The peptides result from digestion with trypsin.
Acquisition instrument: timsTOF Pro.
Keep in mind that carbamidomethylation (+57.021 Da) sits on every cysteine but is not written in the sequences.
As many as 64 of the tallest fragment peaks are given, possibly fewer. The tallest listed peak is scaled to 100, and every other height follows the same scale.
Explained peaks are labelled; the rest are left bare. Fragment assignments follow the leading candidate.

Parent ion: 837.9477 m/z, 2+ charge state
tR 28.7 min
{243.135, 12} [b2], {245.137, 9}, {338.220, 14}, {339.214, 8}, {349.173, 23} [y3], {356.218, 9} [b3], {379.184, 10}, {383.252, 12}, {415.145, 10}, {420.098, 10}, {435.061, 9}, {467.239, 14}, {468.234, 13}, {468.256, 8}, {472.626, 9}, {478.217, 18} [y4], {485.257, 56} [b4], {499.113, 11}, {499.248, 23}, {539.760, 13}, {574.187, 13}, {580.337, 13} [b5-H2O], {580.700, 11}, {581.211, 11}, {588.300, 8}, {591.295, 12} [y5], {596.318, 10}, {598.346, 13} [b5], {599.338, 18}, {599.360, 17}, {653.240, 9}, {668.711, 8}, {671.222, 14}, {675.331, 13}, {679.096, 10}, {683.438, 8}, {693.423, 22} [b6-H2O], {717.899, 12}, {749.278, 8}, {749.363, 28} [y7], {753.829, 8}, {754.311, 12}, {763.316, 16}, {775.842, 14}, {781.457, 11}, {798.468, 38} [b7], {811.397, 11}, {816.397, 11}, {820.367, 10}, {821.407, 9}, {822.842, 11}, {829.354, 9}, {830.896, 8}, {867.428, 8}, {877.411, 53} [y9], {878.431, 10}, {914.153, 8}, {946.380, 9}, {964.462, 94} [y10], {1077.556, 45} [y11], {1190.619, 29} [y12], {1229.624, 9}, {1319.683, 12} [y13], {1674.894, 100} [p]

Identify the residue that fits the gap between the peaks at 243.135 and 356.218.
Delta = 113.083; match: leucine or isoleucine (L/I) (residue mass 113.084).

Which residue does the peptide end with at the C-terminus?
The residue is aspartate (D).

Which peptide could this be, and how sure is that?
ELIEIISGASALESKD
Certainty: confident, 99%

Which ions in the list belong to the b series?
b2, b3, b4, b5 and b7.

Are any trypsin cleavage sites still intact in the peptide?
Missed cleavages: 1; C-terminal to K15.

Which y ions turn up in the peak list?
y3, y4, y5, y7, y9, y10, y11, y12 and y13.